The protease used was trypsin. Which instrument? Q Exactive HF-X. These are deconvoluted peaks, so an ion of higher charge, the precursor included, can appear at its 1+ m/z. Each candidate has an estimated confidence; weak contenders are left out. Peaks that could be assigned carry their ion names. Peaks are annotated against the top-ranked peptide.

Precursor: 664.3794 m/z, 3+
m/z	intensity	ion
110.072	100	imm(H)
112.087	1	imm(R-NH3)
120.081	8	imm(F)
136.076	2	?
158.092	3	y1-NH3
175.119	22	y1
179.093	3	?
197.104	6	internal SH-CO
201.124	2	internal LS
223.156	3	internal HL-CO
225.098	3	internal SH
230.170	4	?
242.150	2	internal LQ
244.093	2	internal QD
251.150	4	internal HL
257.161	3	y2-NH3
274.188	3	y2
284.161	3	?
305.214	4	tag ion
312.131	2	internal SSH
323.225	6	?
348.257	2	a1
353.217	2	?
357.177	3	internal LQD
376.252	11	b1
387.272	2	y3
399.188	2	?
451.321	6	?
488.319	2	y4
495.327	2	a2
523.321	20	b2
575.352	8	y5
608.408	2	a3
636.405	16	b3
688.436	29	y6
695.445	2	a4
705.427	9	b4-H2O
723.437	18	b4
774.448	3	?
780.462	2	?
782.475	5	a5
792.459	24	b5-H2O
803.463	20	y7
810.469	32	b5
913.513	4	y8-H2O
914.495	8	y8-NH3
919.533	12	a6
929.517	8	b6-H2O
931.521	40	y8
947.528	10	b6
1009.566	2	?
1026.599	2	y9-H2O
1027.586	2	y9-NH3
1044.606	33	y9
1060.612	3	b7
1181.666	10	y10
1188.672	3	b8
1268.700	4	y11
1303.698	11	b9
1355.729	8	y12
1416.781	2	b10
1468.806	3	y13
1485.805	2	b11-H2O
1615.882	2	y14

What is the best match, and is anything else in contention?
[TMTpro]-AFLSSHLQDLSTIVR
Posterior probability: 0.99

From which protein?
Collagen alpha-1(XV) chain (COL15A1, P39059), residues 1252 to 1266.